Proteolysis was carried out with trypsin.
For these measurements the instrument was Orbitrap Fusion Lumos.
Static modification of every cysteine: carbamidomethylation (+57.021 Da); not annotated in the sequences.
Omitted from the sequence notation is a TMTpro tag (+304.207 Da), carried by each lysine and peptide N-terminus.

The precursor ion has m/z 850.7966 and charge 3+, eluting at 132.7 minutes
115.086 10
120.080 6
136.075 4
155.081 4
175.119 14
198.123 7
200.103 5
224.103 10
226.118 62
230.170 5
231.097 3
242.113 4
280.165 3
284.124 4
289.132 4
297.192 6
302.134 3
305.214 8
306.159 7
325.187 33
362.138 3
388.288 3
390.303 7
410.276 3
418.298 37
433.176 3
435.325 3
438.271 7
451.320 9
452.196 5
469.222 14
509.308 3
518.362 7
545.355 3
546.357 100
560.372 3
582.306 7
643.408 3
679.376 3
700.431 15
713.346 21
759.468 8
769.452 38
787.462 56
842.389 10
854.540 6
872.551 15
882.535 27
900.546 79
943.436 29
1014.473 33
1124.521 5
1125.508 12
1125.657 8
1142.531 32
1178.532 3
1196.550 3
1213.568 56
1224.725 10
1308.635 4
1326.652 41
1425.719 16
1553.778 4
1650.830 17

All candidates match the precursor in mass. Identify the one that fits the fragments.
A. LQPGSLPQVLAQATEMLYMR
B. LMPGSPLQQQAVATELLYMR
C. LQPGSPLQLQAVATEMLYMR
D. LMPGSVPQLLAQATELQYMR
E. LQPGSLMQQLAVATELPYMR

Pick A, LQPGSLPQVLAQATEMLYMR. Matches (b and y ions) = 22 for A, 5 for B, 16 for C, 4 for D and 10 for E.

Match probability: 99%
Peak assignments: immonium Y at 136.075, PG internal at 155.081, y1 at 175.119, QP-CO internal at 198.123, AQ internal at 200.103, PGS-H2O internal at 224.103, QP internal at 226.118, TE internal at 231.097, PGS internal at 242.113, ATE-H2O internal at 284.124, y2-NH3 at 289.132, ATE internal at 302.134, intact tag at 305.214, y2 at 306.159, PQV internal at 325.187, TEM internal at 362.138, a1 at 390.303, b1 at 418.298, ATEM internal at 433.176, LPQV internal at 438.271, y3-NH3 at 452.196, y3 at 469.222, PQVLA internal at 509.308, a2 at 518.362, b2 at 546.357, y4 at 582.306, b3 at 643.408, b4 at 700.431, y5 at 713.346, a5 at 759.468, b5-H2O at 769.452, b5 at 787.462, y6 at 842.389, a6 at 872.551, b6-H2O at 882.535, b6 at 900.546, y7 at 943.436, y8 at 1014.473, y9-H2O at 1124.521, y9-NH3 at 1125.508, b8 at 1125.657, y9 at 1142.531, y10-NH3 at 1196.550, y10 at 1213.568, b9 at 1224.725, y11-H2O at 1308.635, y11 at 1326.652, y12 at 1425.719, y13 at 1553.778, y14 at 1650.830